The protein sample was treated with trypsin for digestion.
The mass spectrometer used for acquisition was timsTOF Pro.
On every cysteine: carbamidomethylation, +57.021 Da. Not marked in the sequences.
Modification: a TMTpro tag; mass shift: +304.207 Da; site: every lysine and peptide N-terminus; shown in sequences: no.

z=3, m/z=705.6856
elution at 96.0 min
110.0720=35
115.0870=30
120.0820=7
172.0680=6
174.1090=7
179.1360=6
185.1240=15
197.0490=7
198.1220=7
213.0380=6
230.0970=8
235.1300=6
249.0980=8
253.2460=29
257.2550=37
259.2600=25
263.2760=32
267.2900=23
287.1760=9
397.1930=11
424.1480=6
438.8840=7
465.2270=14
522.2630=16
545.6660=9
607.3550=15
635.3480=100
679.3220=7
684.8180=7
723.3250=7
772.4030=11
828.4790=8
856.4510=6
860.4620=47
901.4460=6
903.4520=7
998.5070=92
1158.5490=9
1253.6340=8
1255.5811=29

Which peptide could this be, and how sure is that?
CGLPQPCPEEHLAFR, probability 99%

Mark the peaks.
y6 = 772.4030, y7 = 901.4460, y8 = 998.5070, y9 = 1158.5490, y10 = 1255.5811, b2 = 522.2630, b3 = 635.3480, b5 = 860.4620, a3 = 607.3550, imm H = 110.0720, imm F = 120.0820

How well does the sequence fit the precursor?
By calculation the m/z is 705.6860, which means an error of -0.6 ppm.

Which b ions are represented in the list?
b2, b3 and b5.

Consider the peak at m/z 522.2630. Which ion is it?
m/z 522.2630 is labelled b2, which refers to the first 2 residues (CG), charge 1+.

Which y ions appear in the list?
y6, y7, y8, y9 and y10.